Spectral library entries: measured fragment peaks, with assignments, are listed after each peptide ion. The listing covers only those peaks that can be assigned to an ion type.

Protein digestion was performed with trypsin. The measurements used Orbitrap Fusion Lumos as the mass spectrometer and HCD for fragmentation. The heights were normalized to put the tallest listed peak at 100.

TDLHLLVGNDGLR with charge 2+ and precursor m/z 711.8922
175.119 19 y(1)
217.082 9 b(2)
223.156 15 internal LH-28
251.151 29 internal LH
345.225 37 y(3)
364.235 13 internal LHL
439.231 26 a(4)
467.226 45 b(4)
547.311 17 y(10)^2
552.315 13 a(5)
580.310 30 b(5)
631.318 43 y(6)
693.395 13 b(6)
730.385 52 y(7)
792.466 4 b(7)
843.470 100 y(8)
956.554 86 y(9)
1093.615 12 y(10)
Confidence: 99%